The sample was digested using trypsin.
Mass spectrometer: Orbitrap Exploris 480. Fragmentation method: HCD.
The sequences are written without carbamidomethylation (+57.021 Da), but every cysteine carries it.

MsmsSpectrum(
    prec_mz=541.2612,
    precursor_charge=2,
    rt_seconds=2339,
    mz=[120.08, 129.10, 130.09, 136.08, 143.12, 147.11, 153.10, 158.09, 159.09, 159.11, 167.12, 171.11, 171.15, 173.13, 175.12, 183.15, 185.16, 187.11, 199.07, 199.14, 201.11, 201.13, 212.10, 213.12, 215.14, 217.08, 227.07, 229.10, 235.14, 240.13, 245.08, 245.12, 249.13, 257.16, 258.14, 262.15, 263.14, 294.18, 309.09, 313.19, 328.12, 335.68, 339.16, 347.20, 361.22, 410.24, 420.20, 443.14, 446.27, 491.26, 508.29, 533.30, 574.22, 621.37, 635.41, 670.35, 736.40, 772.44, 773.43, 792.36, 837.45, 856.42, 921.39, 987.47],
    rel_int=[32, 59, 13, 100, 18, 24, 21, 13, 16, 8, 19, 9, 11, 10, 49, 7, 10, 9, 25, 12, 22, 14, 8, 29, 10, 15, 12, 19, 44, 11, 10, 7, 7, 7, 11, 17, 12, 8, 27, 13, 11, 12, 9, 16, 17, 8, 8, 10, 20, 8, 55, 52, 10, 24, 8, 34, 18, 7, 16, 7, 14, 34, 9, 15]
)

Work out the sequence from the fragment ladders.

Charge 2+ and m/z 541.2612 put the neutral mass of the precursor at 1080.508 Da.

Reading from the C-terminal end, the y series starts at water plus a proton (19.018):
y1 175.12: +156.10 = R
y2 262.15: +87.03 = S
y3 361.22: +99.07 = V
y4 508.29: +147.07 = F
y5 621.37: +113.08 = L/I
y6 736.40: +115.03 = D
y7 837.45: +101.05 = T
The gap from the last y ion to the whole peptide (MH+) is 244.07, which corresponds to tentatively D + E, order unknown

What the steps support is <gap 244.07>TDLFVSR; they leave the rest open. Each L may be isoleucine.

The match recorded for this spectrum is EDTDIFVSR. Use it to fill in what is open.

244.07 = ED (calculated 244.070)
Total: 1080.509 Da calculated, 1080.508 Da from the precursor.

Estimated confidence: 99%
Matched peaks: {"120.08": "immonium F", "158.09": "y(1)-NH3", "175.12": "y(1)", "217.08": "a(2)", "227.07": "b(2)-H2O", "245.08": "b(2)", "245.12": "y(2)-NH3", "262.15": "y(2)", "328.12": "b(3)-H2O", "361.22": "y(3)", "443.14": "b(4)-H2O", "491.26": "y(4)-NH3", "508.29": "y(4)", "621.37": "y(5)", "736.40": "y(6)", "837.45": "y(7)"}